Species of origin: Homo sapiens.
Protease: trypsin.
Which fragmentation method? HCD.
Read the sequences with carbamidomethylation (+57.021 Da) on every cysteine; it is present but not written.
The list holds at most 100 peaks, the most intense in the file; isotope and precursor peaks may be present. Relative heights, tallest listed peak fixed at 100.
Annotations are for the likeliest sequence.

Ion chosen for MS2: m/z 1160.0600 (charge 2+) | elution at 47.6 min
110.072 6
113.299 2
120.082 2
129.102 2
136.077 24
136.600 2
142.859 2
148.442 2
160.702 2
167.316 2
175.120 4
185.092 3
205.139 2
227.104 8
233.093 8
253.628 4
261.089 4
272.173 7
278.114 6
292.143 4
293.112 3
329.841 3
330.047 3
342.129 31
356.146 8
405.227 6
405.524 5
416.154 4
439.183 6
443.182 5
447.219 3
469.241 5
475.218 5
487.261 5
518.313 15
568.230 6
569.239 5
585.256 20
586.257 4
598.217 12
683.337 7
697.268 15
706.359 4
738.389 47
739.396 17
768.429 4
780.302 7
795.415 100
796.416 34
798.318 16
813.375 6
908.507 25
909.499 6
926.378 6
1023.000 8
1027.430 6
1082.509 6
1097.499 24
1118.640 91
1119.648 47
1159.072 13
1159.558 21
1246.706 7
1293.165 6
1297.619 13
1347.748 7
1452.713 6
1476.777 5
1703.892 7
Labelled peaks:
y1 +R: 175.120
y2 +P: 272.173
y5 +GSA: 487.261
y8 +PPG: 738.389
y9 +G: 795.415
y10 +L: 908.507
y12 +PL: 1118.640
y13 +Q: 1246.706
y14 +T: 1347.748
y15 +E: 1476.777
int PE: 227.104
int PED: 342.129
int PEE: 356.146
int PEDP: 439.183
int TPED: 443.182
int PEDPE: 568.230
int PEETQ: 585.256
int PEDPEE: 697.268
int PEETQ iso1: 586.257
y8 iso1: 739.396
y9 iso1: 796.416
y12 iso1: 1119.648
Match: [Carbamyl]-MTPEDPEETQPLLGPPGGSAPR 0.90
Mods: carbamylation on the N-terminus; Molecular formula: C98H155N27O36S; Mass error: +8.9 ppm; Explained intensity: 62%; Species: Homo sapiens; Neutral mass: 2318.105 Da